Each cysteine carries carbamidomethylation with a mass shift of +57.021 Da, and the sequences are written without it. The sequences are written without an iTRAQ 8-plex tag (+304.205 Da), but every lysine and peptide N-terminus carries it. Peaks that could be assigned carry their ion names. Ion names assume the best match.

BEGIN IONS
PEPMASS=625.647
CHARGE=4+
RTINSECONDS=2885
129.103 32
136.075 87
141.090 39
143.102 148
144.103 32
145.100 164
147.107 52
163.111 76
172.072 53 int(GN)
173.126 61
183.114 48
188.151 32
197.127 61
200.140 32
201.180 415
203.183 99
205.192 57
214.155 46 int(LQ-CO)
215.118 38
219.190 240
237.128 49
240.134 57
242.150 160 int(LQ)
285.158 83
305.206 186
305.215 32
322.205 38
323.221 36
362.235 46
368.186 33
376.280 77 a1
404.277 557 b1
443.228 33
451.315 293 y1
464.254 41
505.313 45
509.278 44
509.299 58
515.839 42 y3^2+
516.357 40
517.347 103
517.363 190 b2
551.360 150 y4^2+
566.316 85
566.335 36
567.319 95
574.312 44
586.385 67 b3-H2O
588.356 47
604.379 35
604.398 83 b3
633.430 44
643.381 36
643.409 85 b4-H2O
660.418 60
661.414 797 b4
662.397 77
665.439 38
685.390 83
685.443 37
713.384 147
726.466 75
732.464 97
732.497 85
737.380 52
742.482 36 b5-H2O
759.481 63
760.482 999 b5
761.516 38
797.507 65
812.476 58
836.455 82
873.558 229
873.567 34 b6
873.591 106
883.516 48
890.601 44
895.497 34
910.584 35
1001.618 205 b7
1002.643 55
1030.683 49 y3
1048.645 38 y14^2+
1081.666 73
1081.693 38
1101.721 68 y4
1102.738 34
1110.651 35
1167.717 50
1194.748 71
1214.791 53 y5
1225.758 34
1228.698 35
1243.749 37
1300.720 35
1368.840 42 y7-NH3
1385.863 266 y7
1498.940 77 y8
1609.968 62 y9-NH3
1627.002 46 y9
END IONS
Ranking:
  VISGVLQLGNIAFKK - 99%
Theoretical neutral mass: 2498.5716 Da | Bonds covered: 12 of 14 | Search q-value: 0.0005 | From protein: Myosin-9 (Myh9, Q8VDD5) | Residues: 342-356 | Taxon: Mus musculus | Precursor neutral mass: 2498.559 Da | Residues the ladder does not order: G9-N10, F13-K14

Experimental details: This sample is of Mus musculus origin. Experimental condition: material: cultured fibroblast cells; time: 24 h treatment; medium: DMEM with 10% fetal bovine serum; mixed in run: normal NIH-3T3 and Ras-transformed NIH-3T3 cells treated with vehicle (DMSO), geldanamycin, PU-H71 or pochoxime A. The proteins underwent trypsin digestion. Mass spectrometer: TripleTOF 5600.